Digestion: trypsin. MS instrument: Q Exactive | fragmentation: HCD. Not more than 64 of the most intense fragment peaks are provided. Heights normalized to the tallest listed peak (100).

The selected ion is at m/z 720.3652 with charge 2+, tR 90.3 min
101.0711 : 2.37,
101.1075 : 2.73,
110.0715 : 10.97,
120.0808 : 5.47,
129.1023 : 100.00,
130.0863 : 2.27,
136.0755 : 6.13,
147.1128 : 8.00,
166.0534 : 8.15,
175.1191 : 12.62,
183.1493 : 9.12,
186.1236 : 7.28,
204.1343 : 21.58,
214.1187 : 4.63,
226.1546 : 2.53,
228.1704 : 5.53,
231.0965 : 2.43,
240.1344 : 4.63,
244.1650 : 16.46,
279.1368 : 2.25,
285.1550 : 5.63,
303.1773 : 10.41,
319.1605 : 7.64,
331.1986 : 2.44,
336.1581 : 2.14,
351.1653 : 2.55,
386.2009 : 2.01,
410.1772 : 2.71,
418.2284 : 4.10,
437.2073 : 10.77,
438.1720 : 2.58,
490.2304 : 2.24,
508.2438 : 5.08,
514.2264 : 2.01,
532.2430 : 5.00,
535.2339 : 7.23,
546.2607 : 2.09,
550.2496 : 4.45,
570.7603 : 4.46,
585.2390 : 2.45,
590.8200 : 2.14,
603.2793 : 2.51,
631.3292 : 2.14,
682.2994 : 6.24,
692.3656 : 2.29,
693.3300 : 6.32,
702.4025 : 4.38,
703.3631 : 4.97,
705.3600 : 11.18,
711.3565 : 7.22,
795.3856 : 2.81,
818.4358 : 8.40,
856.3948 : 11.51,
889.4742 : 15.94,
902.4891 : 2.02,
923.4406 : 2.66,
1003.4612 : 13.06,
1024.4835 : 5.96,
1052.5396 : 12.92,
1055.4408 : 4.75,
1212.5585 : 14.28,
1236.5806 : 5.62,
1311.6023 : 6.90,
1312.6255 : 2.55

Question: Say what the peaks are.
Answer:
129.1023 → y1-H2O
204.1343 → y2
1212.5585 → y11
147.1128 → y1
319.1605 → y3
186.1236 → y2-H2O
535.2339 → y5
711.3565 → parent-H2O^2
1311.6023 → y12
682.2994 → y6
1024.4835 → y9
1236.5806 → b11
228.1704 → b2
120.0808 → imm(F)
795.3856 → y7
101.1075 → a1
923.4406 → y8
101.0711 → imm(Q)
130.0863 → y1-NH3

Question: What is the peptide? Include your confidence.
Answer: KVGMTQIFSEDGK
Assignment confidence: 99%

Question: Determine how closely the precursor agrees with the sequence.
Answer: Error in ppm: +2.2 (calculated m/z 720.3636).

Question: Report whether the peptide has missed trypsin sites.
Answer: Yes: after K1 (1 in all).